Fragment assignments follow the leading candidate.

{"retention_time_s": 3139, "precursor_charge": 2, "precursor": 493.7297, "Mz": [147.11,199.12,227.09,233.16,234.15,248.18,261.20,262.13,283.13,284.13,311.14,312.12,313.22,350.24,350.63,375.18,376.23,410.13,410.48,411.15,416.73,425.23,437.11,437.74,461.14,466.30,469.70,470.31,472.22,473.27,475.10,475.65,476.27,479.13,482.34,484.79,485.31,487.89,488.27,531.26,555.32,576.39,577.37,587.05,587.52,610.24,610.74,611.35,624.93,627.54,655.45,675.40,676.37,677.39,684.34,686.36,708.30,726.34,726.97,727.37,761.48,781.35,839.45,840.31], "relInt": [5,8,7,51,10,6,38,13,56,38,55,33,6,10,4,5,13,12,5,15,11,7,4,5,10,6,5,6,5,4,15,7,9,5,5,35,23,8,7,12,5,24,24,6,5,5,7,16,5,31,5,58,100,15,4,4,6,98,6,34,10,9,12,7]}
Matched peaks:
m/z 726.34: y6
m/z 233.16: a2
m/z 261.20: b2
m/z 484.79: precursor-H2O(2+)
m/z 611.35: y5
m/z 376.23: b3
m/z 839.45: y7
m/z 425.23: y3
m/z 840.31: y7 iso1
m/z 708.30: y6-H2O
Match: FLDGESYR
Conf.: highly likely, 90%
Calculated mass: 985.4505 Da
Explained intensity: 26%
Bonds covered: 4 of 7
Order taken from the database: G4-E5, S6-R8

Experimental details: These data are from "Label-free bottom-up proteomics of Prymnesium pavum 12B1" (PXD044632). Species of origin: Prymnesium parvum. Sample conditions: strain: 12B1; material: lyophilized cell pellet; extract: tryptic peptides (urea/SDS lysate). Digestion of the proteins employed trypsin. MS/MS on Orbitrap Fusion, fragmentation by CID. Low-resolution MS/MS; allow 0.5 m/z on fragment masses.